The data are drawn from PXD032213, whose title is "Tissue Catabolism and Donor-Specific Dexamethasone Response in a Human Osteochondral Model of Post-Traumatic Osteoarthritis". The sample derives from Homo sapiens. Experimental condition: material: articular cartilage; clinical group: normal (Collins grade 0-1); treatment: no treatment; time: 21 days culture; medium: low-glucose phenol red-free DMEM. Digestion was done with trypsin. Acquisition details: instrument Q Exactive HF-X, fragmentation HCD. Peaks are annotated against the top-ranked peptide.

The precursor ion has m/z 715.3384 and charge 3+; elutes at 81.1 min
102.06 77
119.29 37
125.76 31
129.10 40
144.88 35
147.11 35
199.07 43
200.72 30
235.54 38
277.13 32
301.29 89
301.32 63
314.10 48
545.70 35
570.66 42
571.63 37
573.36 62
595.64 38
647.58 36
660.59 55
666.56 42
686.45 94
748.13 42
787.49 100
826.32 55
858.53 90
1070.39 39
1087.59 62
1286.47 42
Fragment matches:
147.11: y1
573.36: y5
686.45: y6
787.49: y7
858.53: y8
826.32: b7
1070.39: b9
1286.47: b11
129.10: y1-H2O
102.06: Imm-E
Hits:
  C(+39.99)EVM(+15.99)HGIEDSEATLEVVVK - speculative